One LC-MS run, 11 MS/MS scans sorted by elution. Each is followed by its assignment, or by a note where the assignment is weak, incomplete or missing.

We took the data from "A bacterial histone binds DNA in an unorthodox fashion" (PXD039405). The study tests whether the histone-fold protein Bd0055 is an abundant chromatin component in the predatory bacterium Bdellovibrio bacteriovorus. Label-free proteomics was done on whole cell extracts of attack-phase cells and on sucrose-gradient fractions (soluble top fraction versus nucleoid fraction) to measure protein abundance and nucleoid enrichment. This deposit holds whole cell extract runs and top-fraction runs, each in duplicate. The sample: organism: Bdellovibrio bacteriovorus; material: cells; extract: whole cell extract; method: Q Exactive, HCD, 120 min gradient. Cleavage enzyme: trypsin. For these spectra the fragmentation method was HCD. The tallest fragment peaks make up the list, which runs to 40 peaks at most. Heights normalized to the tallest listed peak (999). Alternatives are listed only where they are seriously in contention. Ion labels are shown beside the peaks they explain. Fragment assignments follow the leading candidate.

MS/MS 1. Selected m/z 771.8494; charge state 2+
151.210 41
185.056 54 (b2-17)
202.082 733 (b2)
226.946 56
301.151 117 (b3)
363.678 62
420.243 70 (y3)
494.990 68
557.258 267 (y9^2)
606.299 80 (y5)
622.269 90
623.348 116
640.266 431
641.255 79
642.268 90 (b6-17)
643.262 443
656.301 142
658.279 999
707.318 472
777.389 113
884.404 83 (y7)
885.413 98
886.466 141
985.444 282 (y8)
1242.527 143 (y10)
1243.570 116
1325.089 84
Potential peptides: {"SNVEQTYDGEK[Carboxymethyl]SK": "70%", "anything else": "30%"}

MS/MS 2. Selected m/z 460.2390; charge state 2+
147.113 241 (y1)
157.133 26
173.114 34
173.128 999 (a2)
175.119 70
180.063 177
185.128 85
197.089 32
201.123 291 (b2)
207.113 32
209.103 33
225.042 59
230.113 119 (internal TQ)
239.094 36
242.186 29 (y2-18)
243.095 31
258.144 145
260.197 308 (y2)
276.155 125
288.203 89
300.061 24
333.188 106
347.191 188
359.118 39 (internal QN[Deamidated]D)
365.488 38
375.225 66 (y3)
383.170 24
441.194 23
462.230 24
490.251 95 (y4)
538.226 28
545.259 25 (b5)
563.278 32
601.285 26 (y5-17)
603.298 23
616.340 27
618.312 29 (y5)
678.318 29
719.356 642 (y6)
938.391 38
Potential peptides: {"TVTQN[Deamidated]DLK": "99%"}

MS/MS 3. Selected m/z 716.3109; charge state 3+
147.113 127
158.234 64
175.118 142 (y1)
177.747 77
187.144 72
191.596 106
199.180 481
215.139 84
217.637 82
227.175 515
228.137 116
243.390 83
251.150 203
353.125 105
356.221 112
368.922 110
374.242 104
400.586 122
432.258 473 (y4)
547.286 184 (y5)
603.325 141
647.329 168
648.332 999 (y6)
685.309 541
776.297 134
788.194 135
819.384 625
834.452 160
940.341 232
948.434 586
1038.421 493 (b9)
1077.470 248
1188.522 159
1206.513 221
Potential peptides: {"GDTSHYDYVC[Carbamidomethyl]NSVTDGVTR via the M+1 peak": "90%"}

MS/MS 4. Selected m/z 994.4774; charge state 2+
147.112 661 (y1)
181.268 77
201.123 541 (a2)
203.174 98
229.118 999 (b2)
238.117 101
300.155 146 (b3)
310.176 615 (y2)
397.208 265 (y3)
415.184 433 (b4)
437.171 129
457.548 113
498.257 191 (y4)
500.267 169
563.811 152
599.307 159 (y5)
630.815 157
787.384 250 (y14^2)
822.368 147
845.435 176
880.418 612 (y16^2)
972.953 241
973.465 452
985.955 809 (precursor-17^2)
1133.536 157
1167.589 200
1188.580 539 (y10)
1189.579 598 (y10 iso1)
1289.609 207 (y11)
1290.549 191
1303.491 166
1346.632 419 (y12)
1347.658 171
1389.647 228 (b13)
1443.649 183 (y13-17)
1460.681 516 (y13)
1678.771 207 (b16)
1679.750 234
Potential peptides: {"VEADLNGTPIEVETTSYK with a sodium ion in place of a proton (+21.982 Da) (unlocalised)": "90%"}

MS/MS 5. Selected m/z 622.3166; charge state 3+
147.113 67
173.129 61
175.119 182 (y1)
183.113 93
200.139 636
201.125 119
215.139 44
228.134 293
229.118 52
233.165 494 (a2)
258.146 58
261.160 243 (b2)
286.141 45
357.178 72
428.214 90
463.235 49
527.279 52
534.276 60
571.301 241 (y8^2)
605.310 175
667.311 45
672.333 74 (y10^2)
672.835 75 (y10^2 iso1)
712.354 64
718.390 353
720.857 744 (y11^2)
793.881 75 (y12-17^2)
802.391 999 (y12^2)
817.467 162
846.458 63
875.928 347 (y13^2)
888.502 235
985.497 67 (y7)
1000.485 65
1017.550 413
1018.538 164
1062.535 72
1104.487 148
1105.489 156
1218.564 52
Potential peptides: {"IFYPSDRYEYLLER via the M+1 peak": "50%", "IFYPSDRYEYLIER via the M+1 peak": "50%"}

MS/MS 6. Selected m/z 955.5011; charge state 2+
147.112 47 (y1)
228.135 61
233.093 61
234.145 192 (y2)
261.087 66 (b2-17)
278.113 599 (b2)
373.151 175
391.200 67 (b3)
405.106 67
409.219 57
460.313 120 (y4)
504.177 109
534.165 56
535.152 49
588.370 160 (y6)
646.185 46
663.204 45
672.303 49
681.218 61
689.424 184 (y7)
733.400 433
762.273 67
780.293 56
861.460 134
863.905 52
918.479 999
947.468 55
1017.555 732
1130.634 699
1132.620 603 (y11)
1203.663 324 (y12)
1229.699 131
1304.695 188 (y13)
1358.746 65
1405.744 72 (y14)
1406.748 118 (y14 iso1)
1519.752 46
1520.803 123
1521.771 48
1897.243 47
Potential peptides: {"YNLNTTAN[Deamidated]SQLTGALLSK": "75%", "YNLNTTANSQ[Deamidated]LTGALLSK": "20%"}

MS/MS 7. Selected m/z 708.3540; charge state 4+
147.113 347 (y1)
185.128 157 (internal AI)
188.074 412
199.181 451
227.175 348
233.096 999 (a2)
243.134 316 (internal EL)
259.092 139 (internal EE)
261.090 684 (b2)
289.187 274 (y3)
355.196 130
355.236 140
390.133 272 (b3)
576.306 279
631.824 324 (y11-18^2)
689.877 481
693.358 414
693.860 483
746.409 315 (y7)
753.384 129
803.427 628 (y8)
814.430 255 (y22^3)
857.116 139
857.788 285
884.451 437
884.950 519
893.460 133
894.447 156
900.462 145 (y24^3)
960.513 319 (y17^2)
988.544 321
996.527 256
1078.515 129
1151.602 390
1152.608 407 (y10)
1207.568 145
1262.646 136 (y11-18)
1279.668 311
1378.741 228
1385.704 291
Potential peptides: {"MEELEAHAIENAIVQYK[Carboxymethyl]GNLTEAAK": "40%", "anything else": "60%"}

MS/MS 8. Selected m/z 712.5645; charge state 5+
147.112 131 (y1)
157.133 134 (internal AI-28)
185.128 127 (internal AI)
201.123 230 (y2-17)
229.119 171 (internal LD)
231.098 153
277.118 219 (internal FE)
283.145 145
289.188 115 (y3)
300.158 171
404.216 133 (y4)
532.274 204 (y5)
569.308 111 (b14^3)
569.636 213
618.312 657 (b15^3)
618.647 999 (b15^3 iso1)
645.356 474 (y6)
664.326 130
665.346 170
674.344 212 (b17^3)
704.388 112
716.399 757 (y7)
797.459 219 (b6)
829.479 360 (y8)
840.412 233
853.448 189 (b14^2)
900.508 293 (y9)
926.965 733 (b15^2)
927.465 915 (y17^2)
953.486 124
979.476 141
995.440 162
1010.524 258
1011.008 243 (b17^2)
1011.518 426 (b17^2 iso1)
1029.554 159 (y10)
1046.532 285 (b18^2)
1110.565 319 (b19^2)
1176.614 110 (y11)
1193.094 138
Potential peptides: {"VVYK[Carbamidomethyl]HLPLDFHPMAM[Oxidation]PAAQYFEAIALQDAAK": "55%", "VVYKH[Carbamidomethyl]LPLDFHPMAM[Oxidation]PAAQYFEAIALQDAAK": "10%", "anything else": "35%"}

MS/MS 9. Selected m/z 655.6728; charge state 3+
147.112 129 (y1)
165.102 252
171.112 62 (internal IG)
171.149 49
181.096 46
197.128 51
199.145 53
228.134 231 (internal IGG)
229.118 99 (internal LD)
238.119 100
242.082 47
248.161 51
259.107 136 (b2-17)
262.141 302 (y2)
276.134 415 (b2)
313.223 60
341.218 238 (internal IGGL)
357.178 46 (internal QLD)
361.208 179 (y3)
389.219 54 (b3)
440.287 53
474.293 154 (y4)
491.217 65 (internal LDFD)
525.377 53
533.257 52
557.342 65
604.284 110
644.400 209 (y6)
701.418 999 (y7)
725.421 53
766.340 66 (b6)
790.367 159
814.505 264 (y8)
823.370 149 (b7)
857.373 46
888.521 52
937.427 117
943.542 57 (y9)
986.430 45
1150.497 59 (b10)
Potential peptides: {"FQLDFDGPTEIGGLLVDK via the M+1 peak": "99%"}

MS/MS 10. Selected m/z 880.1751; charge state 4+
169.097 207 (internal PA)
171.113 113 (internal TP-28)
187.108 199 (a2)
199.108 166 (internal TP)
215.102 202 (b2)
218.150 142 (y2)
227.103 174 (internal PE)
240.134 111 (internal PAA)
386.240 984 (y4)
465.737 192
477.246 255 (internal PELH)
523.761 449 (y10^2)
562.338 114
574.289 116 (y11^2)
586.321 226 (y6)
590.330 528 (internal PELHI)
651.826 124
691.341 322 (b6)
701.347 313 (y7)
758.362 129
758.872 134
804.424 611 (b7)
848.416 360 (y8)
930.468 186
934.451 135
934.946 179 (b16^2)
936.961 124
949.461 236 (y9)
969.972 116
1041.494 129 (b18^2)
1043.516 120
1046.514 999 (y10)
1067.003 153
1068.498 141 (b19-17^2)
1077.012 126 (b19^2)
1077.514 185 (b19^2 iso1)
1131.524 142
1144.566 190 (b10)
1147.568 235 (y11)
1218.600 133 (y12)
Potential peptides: {"VDPELHIPENIEEMLSVNAFATPTFDAEPAAK with a sodium ion in place of a proton (+21.982 Da) (unlocalised)": "90%"}

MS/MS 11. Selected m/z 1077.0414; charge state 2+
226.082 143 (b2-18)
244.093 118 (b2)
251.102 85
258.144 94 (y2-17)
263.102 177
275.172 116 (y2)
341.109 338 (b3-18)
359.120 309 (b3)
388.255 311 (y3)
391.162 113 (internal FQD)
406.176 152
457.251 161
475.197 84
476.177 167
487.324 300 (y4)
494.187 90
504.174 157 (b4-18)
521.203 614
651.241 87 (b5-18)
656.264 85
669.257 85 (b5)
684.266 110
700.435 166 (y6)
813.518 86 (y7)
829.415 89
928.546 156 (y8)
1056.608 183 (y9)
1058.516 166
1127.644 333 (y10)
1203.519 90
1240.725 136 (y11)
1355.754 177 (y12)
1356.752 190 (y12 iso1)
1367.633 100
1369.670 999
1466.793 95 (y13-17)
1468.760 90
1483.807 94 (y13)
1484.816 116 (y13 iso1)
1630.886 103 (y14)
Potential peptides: {"ENDYFQDLAQDINVVLQK via the M+1 peak": "90%"}